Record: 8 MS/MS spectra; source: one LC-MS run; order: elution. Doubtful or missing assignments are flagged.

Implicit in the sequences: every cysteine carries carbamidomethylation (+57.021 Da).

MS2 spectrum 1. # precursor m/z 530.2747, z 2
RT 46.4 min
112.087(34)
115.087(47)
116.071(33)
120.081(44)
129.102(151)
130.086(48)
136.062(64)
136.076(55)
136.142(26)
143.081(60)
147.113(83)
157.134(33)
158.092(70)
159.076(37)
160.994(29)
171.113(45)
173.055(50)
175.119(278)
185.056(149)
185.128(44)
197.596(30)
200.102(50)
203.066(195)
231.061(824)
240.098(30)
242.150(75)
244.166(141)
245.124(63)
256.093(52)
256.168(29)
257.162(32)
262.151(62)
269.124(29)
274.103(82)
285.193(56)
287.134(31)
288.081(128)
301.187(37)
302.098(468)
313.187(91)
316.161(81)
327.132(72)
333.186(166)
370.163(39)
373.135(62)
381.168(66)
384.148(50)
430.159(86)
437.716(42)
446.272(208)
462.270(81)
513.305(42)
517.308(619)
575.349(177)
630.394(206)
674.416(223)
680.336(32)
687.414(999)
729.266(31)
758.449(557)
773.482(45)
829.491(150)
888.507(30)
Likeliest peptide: DDAAGLAIASR
ID confidence: 0.99
Assignments: [(175.12, "y1"), (262.15, "y2"), (333.19, "y3"), (446.27, "y4"), (517.31, "y5"), (630.39, "y6"), (687.41, "y7"), (758.45, "y8"), (829.49, "y9"), (231.06, "b2"), (302.10, "b3"), (373.14, "b4"), (430.16, "b5"), (158.09, "y1-NH3"), (245.12, "y2-NH3"), (316.16, "y3-NH3"), (203.07, "a2"), (274.10, "a3"), (115.09, "int(AA-CO)"), (143.08, "int(AA)"), (157.13, "int(LA-CO)"), (159.08, "int(AS)"), (171.11, "int(GL)"), (185.13, "int(LA)"), (200.10, "int(AAG)"), (242.15, "int(AGL)"), (256.17, "int(AIA)"), (313.19, "int(AAGL)"), (112.09, "Imm-R-NH3")]

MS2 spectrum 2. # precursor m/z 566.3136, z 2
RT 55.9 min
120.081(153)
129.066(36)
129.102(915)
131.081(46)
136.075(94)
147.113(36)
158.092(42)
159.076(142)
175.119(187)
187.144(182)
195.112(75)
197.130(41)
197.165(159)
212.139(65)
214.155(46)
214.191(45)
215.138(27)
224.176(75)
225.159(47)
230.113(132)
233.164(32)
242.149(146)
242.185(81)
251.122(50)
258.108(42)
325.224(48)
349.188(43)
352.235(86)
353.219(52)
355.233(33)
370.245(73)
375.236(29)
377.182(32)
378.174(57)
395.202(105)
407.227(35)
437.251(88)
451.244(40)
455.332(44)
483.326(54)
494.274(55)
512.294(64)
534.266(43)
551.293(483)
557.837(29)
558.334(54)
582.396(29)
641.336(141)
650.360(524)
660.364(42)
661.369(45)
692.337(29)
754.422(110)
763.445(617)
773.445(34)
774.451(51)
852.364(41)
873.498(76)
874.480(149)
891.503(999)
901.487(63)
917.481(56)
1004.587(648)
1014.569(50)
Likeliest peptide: TIGAAMVAAGAAK
ID confidence: 0.60
Next best: something else, probability 0.40
Assignments: [(147.11, "y1"), (917.48, "y11"), (215.14, "b2"), (129.10, "y1-H2O"), (197.13, "b2-H2O"), (187.14, "a2")]
Another precursor seems to contribute: KLQLVGVGYR [z=2] - y1 175.12, b2 242.19, b3 370.25, y3 395.20, b4 483.33, y4 494.27, y5 551.29, b5 582.40, y6 650.36, y7 763.45, y8 891.50, y9 1004.59

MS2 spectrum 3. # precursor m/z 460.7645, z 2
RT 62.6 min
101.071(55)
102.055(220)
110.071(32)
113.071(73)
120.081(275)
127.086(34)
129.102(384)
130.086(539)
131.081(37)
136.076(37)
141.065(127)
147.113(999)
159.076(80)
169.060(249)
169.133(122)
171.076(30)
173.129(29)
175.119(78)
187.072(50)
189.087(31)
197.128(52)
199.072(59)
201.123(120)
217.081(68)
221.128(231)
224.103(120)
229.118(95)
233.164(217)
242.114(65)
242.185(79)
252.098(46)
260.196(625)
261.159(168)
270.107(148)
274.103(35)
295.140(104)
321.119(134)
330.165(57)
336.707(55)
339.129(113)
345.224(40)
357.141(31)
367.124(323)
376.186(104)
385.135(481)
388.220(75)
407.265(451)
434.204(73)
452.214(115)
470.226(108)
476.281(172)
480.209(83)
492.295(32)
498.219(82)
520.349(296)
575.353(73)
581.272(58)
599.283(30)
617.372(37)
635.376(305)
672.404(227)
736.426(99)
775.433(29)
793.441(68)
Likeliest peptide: TFPVSITR
ID confidence: 0.90
Assignments: [(175.12, "y1"), (476.28, "y4"), (575.35, "y5"), (672.40, "y6"), (336.71, "y6^2"), (221.13, "a2"), (120.08, "Imm-F")]
Another precursor seems to contribute: EGTDLFLK [z=2] - y1 147.11, b2 187.07, y2 260.20, y3 407.27, y4 520.35, y5 635.38, y6 736.43, y7 793.44

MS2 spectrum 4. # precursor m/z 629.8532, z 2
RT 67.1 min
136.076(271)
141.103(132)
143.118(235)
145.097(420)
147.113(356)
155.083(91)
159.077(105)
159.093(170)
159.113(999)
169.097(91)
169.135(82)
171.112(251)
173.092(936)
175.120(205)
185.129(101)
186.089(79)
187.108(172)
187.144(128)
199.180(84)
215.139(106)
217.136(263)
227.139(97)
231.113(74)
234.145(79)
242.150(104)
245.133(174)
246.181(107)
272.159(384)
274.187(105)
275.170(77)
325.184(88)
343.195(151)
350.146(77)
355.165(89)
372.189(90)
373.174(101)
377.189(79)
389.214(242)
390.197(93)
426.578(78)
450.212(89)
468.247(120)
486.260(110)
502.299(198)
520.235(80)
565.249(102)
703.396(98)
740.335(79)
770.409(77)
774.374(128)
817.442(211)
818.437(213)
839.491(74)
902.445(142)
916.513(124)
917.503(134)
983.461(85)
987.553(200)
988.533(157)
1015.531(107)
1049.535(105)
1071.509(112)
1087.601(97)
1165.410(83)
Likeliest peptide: TAVAVDSIINQK
ID confidence: 0.99
Assignments: [(147.11, "y1"), (275.17, "y2"), (389.21, "y3"), (502.30, "y4"), (817.44, "y7"), (916.51, "y8"), (987.55, "y9"), (173.09, "b2"), (272.16, "b3"), (343.20, "b4"), (372.19, "y3-NH3"), (155.08, "b2-H2O"), (325.18, "b4-H2O"), (145.10, "a2"), (242.15, "int(AVA)"), (373.17, "int(AVDS)")]

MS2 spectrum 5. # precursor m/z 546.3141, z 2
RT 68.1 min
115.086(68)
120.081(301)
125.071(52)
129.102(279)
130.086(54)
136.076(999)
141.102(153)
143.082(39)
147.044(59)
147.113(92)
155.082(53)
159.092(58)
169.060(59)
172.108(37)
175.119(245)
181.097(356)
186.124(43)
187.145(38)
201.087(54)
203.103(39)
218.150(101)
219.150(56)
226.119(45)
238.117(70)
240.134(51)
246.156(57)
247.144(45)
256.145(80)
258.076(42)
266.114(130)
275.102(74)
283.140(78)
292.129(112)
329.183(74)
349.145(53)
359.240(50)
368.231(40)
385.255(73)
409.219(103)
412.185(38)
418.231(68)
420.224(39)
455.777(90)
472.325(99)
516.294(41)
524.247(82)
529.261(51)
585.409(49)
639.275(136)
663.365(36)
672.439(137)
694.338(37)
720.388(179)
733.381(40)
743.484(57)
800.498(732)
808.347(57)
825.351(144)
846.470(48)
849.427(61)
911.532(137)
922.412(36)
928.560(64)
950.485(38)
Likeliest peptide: YQGASILLAR
ID confidence: 0.99
Assignments: [(175.12, "y1"), (246.16, "y2"), (359.24, "y3"), (472.33, "y4"), (585.41, "y5"), (672.44, "y6"), (743.48, "y7"), (800.50, "y8"), (928.56, "y9"), (292.13, "b2"), (733.38, "b7"), (846.47, "b8"), (911.53, "y9-NH3"), (455.78, "y9-H2O^2"), (275.10, "b2-NH3"), (329.18, "int(GASI)"), (136.08, "Imm-Y")]

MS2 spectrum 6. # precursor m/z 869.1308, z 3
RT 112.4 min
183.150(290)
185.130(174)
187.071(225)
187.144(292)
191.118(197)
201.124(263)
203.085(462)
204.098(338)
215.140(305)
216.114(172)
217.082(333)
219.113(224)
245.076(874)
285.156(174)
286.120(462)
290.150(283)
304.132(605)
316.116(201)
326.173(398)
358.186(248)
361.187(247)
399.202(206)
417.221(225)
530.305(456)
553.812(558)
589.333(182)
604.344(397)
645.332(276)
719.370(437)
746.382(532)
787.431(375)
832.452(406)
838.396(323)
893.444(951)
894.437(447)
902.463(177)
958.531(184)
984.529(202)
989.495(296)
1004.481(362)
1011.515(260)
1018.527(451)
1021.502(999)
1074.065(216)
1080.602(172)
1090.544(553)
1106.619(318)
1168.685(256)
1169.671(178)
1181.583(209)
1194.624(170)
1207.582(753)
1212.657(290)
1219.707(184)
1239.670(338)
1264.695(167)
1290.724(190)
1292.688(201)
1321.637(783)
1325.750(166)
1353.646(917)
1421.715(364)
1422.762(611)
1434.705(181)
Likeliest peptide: AFAAVAGDRPIAVYITSDGNAIVGTR
ID confidence: 0.90
Assignments: [(787.43, "y8"), (902.46, "y9"), (989.50, "y10"), (1090.54, "y11"), (219.11, "b2"), (290.15, "b3"), (361.19, "b4"), (1239.67, "b13"), (191.12, "a2")]
Another precursor seems to contribute: AMTLNWQFTDLNQR [z=2] - b2 203.09, b3 304.13, y3 417.22, y4 530.31, y5 645.33, y7 893.44, y8 1021.50, y9 1207.58, y11 1434.71

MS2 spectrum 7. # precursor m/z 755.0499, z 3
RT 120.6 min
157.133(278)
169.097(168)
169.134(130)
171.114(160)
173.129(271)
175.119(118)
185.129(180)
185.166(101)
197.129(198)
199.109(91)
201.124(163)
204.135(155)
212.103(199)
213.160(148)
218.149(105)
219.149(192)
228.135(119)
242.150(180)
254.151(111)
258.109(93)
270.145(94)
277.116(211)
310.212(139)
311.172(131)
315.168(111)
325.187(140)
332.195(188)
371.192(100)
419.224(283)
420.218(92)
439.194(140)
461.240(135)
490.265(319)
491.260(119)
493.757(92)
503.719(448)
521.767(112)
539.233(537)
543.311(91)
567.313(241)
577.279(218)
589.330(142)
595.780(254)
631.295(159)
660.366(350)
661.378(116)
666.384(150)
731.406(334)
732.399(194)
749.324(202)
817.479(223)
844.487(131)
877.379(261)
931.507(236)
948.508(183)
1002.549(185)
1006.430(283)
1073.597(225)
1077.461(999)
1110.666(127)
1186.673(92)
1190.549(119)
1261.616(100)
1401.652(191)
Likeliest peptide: HYYLGDQEAIAASLAAVASQGK
ID confidence: 0.99
Assignments: [(204.14, "y2"), (332.20, "y3"), (419.22, "y4"), (490.27, "y5"), (589.33, "y6"), (660.37, "y7"), (731.41, "y8"), (844.49, "y9"), (931.51, "y10"), (1002.55, "y11"), (1073.60, "y12"), (1186.67, "y13"), (577.28, "b4"), (749.32, "b6"), (877.38, "b7"), (439.19, "b7^2"), (1006.43, "b8"), (503.72, "b8^2"), (1077.46, "b9"), (539.23, "b9^2"), (1190.55, "b10"), (595.78, "b10^2"), (631.30, "b11^2"), (315.17, "y3-NH3"), (1401.65, "b13-H2O"), (157.13, "int(AI-CO)"), (171.11, "int(LG)"), (173.13, "int(SL-CO)"), (185.13, "int(AI)"), (201.12, "int(SL)"), (242.15, "int(AAV)"), (258.11, "int(QE)")]

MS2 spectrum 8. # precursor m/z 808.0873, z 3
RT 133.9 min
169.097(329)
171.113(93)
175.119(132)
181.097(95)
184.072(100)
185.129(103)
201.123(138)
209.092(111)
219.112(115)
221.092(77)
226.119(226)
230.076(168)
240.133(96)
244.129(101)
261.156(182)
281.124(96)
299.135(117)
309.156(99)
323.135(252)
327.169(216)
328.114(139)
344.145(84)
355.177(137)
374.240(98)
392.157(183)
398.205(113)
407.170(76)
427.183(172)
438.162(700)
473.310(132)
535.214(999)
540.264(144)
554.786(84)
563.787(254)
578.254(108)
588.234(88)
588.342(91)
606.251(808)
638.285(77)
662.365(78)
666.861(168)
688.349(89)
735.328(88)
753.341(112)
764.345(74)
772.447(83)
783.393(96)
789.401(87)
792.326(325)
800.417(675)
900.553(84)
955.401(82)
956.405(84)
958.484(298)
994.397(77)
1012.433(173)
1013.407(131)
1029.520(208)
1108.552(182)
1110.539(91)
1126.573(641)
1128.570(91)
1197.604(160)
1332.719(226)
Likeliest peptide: GGTTVIAFVEDPDGYKIELIER
ID confidence: 0.60
Next best: something else, probability 0.40
Assignments: [(175.12, "y1"), (900.55, "y7"), (1332.72, "y11"), (666.86, "y11^2"), (299.14, "b4-H2O"), (398.21, "b5-H2O")]

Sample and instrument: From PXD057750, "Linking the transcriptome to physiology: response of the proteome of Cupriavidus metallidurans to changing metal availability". Taxonomy: Cupriavidus metallidurans CH34. Experimental condition: medium: Tris-buffered mineral salt medium with sodium gluconate. Cleaved with trypsin. Spectra were acquired by HCD fragmentation; the instrument was Orbitrap Exploris 480.